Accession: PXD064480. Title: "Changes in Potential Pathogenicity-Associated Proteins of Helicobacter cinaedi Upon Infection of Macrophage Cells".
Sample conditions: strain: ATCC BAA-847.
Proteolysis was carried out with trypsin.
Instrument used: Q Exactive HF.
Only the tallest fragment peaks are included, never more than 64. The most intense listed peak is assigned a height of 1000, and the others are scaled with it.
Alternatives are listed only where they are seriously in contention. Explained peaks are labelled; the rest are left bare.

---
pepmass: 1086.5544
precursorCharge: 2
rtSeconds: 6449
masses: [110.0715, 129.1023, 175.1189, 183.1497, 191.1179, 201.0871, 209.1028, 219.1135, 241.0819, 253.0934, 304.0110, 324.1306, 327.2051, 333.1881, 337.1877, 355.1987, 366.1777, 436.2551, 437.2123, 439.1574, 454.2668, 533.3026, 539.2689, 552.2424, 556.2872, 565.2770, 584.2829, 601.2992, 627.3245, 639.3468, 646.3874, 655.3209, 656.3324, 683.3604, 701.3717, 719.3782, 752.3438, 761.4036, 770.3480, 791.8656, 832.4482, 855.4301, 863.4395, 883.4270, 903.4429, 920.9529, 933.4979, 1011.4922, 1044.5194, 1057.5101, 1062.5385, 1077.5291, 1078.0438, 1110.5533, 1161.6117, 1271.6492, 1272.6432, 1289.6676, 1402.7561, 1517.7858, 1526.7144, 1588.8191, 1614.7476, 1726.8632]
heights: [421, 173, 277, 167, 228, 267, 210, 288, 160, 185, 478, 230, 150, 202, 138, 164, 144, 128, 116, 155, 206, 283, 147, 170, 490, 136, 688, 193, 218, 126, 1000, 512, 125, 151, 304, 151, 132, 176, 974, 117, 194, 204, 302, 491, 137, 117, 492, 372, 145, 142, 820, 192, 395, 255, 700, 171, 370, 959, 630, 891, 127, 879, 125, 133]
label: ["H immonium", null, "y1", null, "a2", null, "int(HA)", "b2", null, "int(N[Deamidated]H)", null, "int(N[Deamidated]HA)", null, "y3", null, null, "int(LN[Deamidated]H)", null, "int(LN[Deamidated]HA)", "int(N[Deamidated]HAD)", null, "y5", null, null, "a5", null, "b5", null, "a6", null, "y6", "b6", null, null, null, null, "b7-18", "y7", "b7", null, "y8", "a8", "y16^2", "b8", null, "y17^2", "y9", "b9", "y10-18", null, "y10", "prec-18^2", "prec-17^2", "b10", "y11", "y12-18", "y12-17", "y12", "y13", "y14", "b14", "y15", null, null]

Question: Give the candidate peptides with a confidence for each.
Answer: AFLN[Deamidated]HADIQVETADISLSAR (confidence 0.98)

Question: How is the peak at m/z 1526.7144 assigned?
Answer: Ion b14 is the peak at m/z 1526.7144: the first 14 residues (AFLNHADIQVETAD), charge 1+.